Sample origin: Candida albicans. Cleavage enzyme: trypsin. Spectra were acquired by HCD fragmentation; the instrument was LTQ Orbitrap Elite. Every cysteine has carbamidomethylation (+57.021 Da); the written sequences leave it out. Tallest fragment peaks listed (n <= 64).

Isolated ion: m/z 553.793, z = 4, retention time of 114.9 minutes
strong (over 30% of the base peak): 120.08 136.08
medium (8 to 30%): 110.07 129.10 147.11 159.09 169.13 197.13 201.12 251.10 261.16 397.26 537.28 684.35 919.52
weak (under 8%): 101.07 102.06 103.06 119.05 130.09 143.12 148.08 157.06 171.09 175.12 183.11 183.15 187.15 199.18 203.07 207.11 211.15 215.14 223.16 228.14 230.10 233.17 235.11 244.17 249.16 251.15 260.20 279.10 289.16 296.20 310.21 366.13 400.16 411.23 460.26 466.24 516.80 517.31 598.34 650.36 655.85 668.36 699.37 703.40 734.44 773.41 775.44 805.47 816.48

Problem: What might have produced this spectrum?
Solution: LPVVDGSFSDYINASHIHLK (confidence 0.99)

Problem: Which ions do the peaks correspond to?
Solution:
| m/z | ion |
|---|---|
| 120.08 | immonium F |
| 136.08 | immonium Y |
| 129.10 | y1-H2O |
| 147.11 | y1 |
| 919.52 | y8 |
| 110.07 | immonium H |
| 197.13 | int(PV) |
| 251.10 | int(DY-CO) |
| 397.26 | y3 |
| 169.13 | int(PV-CO) |
| 211.15 | b2 |
| 130.09 | y1-NH3 |
| 366.13 | int(SDY) |
| 650.36 | b7-H2O |
| 260.20 | y2 |
| 251.15 | int(HI) |
| 296.20 | int(PVV) |
| 805.47 | y7 |
| 207.11 | int(SF-CO) |
| 460.26 | y8²⁺ |
| 411.23 | int(PVVD) |
| 734.44 | y6 |
| 279.10 | int(DY) |
| 183.15 | a2 |
| 517.31 | y9²⁺ 13C |
| 516.80 | y9²⁺ |
| 310.21 | b3 |
| 228.14 | int(IN) |
| 598.34 | y10²⁺ |
| 699.37 | y12²⁺ |
| 668.36 | b7 |
| 203.07 | int(SD) |
| 235.11 | int(SF) |
| 655.85 | y11²⁺ |
| 223.16 | int(HI-CO) |

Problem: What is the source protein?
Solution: protein-tyrosine-phosphatase (PTP1, Q5A399), residues 120 to 139.

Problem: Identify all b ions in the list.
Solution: b2, b3 and b7.

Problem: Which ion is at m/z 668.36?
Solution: The peak at m/z 668.36 is the ion b7, which here means the first 7 residues (LPVVDGS), charge 1+.